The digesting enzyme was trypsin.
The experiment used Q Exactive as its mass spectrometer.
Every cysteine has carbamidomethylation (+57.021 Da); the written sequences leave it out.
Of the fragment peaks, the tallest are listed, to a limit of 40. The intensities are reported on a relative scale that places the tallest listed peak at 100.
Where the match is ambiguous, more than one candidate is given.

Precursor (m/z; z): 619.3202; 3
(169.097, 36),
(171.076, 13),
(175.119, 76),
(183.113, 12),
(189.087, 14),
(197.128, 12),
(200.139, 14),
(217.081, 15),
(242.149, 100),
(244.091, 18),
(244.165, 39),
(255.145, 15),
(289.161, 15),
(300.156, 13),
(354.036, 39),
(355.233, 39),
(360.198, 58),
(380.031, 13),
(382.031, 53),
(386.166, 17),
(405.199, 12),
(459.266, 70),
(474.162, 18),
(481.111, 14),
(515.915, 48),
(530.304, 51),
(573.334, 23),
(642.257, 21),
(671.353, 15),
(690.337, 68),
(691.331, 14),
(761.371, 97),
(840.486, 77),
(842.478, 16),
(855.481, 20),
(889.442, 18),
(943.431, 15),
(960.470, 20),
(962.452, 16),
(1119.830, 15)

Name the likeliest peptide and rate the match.
GALIQVADQAQACAVANR
Estimated confidence: 99%
Could also be: n/a

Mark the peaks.
175.119 -> y1, 242.149 -> b3, 244.091 -> internal-DQ, 289.161 -> y2, 355.233 -> b4, 360.198 -> y3, 386.166 -> internal-ADQA, 459.266 -> y4, 530.304 -> y5, 690.337 -> y6, 761.371 -> y7, 943.431 -> y9-NH3, 960.470 -> y9

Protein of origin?
Histidinol dehydrogenase (hisD, Q9HVW9), residues 312 to 329.

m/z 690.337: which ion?
m/z 690.337 is y6: the last 6 residues (CAVANR), charge 1+.

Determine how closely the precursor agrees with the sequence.
Theory gives m/z 619.3196; the error is then +0.9 ppm.

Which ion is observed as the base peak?
m/z 242.149 represents b3, namely the first 3 residues (GAL), charge 1+.